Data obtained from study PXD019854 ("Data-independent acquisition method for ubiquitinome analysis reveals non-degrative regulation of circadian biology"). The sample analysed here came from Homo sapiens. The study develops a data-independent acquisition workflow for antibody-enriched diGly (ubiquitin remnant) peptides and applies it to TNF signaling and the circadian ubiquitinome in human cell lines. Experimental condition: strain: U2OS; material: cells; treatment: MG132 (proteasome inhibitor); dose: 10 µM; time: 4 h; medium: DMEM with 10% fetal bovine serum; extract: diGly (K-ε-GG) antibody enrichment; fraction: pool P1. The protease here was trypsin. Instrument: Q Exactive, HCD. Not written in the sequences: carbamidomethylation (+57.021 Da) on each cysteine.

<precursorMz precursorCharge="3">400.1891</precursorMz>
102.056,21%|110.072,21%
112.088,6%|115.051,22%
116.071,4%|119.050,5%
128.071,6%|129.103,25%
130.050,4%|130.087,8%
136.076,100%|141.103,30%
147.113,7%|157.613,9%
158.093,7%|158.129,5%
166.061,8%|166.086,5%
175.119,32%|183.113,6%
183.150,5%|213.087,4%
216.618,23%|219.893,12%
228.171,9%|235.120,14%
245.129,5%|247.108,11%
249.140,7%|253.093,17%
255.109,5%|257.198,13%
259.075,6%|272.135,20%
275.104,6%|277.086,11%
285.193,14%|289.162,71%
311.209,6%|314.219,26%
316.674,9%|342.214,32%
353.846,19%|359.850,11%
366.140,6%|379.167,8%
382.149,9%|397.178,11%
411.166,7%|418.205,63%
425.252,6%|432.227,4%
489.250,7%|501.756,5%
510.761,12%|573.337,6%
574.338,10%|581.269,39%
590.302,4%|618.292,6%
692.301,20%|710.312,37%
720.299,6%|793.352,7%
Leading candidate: K[GG]VM[Oxidation]EYENR
Assignment confidence: confident, 99%
Modifications: a diglycine remnant of ubiquitin on K1 and oxidation on M3 | Formula: C49H79N15O18S | Error: +0.5 ppm | Backbone bonds with an ion: 6 of 7 | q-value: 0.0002 | Source protein: Calcium uptake protein 1, mitochondrial (MICU1, Q9BPX6) | Precursor neutral mass: 1197.545 Da | Stretches of unproven order: K1-V2
Fragment ions:
175.119  y1
289.162  y2
418.205  y3
581.269  y4
710.312  y5
342.214  b2
489.250  b3
245.129  b3(2+)
618.292  b4
158.093  y1-NH3
272.135  y2-NH3
692.301  y5-H2O
793.352  y6-CH4SO
425.252  b3-CH4SO
314.219  a2
590.302  a4
259.075  internal M[Oxidation]E-H2O
277.086  internal M[Oxidation]E
102.056  immonium E
112.088  immonium R-NH3
136.076  immonium Y